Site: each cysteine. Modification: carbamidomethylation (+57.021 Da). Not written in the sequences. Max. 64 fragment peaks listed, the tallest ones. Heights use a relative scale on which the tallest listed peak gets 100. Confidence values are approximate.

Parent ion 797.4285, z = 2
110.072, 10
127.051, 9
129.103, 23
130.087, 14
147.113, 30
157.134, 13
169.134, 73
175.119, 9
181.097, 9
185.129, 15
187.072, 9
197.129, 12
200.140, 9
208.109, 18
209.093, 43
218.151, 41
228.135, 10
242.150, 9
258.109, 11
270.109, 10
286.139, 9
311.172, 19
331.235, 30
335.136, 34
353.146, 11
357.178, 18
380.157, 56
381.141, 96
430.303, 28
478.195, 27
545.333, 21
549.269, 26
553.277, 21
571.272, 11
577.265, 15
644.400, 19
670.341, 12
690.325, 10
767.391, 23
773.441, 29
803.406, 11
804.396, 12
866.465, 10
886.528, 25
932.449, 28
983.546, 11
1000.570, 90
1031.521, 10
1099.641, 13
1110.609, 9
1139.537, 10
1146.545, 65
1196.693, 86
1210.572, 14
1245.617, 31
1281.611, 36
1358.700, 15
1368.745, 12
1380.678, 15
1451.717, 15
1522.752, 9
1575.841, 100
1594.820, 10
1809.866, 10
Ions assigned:
- 147.113: y1
- 218.151: y2
- 331.235: y3
- 430.303: y4
- 545.333: y5
- 644.400: y6
- 773.441: y7
- 886.528: y8
- 1000.570: y9
- 1099.641: y10
- 1196.693: y11
- 1368.745: y13
- 129.103: y1-18
- 130.087: y1-17
- 200.140: y2-18
- 983.546: y9-17
- 208.109: b2-18
- 209.093: b2-17
- 380.157: b4-18
- 381.141: b4-17
- 478.195: b5-17
- 577.265: b6-17
- 690.325: b7-18
- 803.406: b8-18
- 804.396: b8-17
- 932.449: b9-18
- 1031.521: b10-18
- 1146.545: b11-18
- 1245.617: b12-18
- 1358.700: b13-18
- 157.134: int. LA-28
- 169.134: int. PV-28
- 185.129: int. LA
- 197.129: int. PV
- 228.135: int. NL
- 270.109: int. PGD
- 311.172: int. PVN
- 357.178: int. NLE
First choice: QPGDPVNLEVDVLAK, secure, 99%
Formula: C70H116N18O24
Calculated mass: 1592.8410 Da
Explained intensity: 71%
Backbone bonds with an ion: 12 of 14
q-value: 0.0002

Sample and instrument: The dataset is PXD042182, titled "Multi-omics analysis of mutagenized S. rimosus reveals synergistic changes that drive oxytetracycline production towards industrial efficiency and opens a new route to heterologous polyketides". Organism: Streptomyces rimosus subsp. rimosus. Sample details: material: cells. enzyme=trypsin. MS/MS acquired on Q Exactive HF. Processing: isotope clusters collapsed and converted to charge 1; other peaks left as measured.